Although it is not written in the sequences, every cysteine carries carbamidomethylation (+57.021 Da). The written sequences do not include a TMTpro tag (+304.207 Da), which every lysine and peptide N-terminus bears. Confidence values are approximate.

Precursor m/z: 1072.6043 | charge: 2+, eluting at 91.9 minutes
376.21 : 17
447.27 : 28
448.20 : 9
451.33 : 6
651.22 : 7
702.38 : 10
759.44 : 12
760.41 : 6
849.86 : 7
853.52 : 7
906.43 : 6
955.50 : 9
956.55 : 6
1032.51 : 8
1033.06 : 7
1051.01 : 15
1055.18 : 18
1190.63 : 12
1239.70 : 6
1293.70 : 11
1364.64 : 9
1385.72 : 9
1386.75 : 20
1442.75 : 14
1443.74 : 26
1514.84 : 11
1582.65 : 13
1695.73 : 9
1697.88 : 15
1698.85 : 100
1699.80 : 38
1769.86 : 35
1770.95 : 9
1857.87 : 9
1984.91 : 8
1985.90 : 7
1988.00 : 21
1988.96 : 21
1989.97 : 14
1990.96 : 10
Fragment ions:
* 906.43 = y8
* 1385.72 = y13
* 1442.75 = y14 +G
* 1697.88 = y17 +PSA
* 849.86 = y17^2+
* 376.21 = b1 +A
* 447.27 = b2 +A
* 702.38 = b5 +PSA
* 955.50 = b8 +GPV
* 759.44 = b6 or y7
* 448.20 = b2 isotope
* 956.55 = b8 isotope
Peptide call: AAPSAGPVLGIFSTGPEIR (90%)
Modifications: only the fixed ones | Molecular formula: C91[13C]7H159N23[15N]2O28 | Mass error: -1.0 ppm | Share of listed intensity explained: 23% | Cleavages seen: 6 of 18 | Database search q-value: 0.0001 | Source protein: Glycerol uptake facilitator protein (KY5_1462, A0A291Q3Y9) | Taxon: Streptomyces formicae

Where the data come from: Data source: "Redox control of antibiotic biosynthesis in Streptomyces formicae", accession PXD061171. Source organism: Streptomyces formicae. Sample details: material: whole-cell biomass; medium: SFM agar; time: 5 days growth. Proteolytic enzyme: trypsin. Run on Orbitrap Eclipse, fragmented with CID. Fragment m/z values are accurate only to about 0.5.